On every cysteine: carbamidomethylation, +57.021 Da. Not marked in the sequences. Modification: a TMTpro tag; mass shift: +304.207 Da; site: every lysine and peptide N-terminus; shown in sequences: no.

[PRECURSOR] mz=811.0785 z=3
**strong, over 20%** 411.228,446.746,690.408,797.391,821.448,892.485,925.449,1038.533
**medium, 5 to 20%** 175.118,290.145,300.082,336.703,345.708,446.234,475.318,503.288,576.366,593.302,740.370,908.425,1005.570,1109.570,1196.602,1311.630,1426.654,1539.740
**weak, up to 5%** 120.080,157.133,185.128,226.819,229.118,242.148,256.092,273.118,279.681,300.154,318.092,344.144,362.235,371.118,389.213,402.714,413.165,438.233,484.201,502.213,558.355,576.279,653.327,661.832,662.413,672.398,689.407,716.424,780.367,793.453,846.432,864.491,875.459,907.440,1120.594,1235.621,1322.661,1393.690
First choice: GLTNMALDDSALQGFFGVDR
Certainty: 99%
Mods: only the fixed ones
Precursor mass error: -1.5 ppm
Intensity explained: 81%
Observed mass: 2430.214 Da
Assignments: {"b4": 690.41, "b6": 892.49, "y7": 797.39, "b5": 821.45, "y8": 925.45, "y9": 1038.53, "y4": 446.23, "y5": 593.30, "y1": 175.12, "y8-NH3": 908.43, "b2": 475.32, "b3": 576.37, "b7": 1005.57, "y13": 1426.65, "y6": 740.37, "y11": 1196.60, "y10": 1109.57, "y2": 290.15, "y12": 1311.63, "internal-DDS-H2O": 300.08, "y14": 1539.74, "a5": 793.45, "b3-H2O": 558.36, "b8": 1120.59, "internal-LDD": 344.14, "b1": 362.24, "b6-NH3": 875.46, "internal-DDS": 318.09, "y2-NH3": 273.12, "y8-H2O": 907.44, "a6": 864.49, "b9": 1235.62, "imm F": 120.08, "b4-H2O": 672.40, "b11": 1393.69, "internal-ALD": 300.15, "y3": 389.21, "a4": 662.41, "internal-AL-CO": 157.13, "internal-LD": 229.12, "y5-NH3": 576.28, "internal-LQ": 242.15, "internal-AL": 185.13, "b10": 1322.66, "y7-NH3": 780.37}

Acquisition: Cleavage enzyme: trypsin. The mass spectrometer was Orbitrap Fusion Lumos.